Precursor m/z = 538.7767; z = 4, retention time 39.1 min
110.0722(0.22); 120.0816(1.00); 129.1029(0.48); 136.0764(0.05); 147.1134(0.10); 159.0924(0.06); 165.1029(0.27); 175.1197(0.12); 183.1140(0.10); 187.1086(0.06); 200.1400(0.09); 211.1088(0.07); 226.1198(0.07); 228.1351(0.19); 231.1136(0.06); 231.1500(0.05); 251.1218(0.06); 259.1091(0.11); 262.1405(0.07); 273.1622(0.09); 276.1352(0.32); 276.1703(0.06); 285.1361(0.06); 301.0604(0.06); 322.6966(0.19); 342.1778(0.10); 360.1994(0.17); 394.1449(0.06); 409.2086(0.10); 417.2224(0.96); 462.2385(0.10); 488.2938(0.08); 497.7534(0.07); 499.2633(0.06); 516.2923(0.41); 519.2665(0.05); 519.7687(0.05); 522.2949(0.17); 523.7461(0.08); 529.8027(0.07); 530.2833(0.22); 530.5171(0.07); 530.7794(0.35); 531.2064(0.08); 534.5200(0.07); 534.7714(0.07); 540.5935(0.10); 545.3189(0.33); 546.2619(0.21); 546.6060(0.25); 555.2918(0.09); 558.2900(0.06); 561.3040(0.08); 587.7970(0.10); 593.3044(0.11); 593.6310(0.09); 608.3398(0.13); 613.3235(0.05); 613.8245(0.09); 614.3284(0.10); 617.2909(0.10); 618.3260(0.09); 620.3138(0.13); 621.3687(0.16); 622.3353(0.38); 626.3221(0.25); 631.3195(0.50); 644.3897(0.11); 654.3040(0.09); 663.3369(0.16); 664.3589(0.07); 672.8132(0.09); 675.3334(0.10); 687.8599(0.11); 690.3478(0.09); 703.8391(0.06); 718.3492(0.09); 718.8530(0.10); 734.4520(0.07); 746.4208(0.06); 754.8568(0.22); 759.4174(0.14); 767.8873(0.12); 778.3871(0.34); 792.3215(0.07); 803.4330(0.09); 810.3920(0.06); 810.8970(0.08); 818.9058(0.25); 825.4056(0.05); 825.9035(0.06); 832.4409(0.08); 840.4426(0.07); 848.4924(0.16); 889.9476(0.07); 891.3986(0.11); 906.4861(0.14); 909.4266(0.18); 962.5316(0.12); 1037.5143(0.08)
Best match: KFQVDKVNFHMFDVGGQR [0.99]
Formula: C97H146N28O26S
Mass error: +4.3 ppm
Protein's organism: Homo sapiens
Order not shown by the fragments: Q3-V4, N8-F9, G16-Q17
Assignments: imm H = 110.0722 | imm F = 120.0816 | y1 = 175.1197 | internal QV-CO = 200.1400 | internal QV = 228.1351 | internal FQ = 276.1352 | b2 = 276.1703 | internal FH = 285.1361 | internal VGGQ = 342.1778 | y3 = 360.1994 | internal MFD = 394.1449 | y4 = 417.2224 | y5-NH3 = 499.2633 | y5 = 516.2923 | y9²⁺ = 523.7461 | internal HMFD = 531.2064 | p-NH3⁴⁺ = 534.5200 | p-NH3⁴⁺+i = 534.7714 | b10-H2O²⁺ = 613.3235 | b10-NH3²⁺ = 613.8245 | b10-NH3²⁺+i = 614.3284 | b5 = 618.3260 | b10²⁺ = 622.3353 | y6 = 631.3195 | y11²⁺ = 654.3040 | y17³⁺ = 675.3334 | b11²⁺ = 687.8599 | y12²⁺ = 703.8391 | b6 = 746.4208 | y13²⁺ = 767.8873 | y7 = 778.3871 | b13-NH3²⁺ = 810.3920 | b13-NH3²⁺+i = 810.8970 | b13²⁺ = 818.9058 | y14²⁺ = 825.4056 | y14²⁺+i = 825.9035 | y8 = 909.4266

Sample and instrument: The sample was prepared from Homo sapiens. Which fragmentation method? HCD.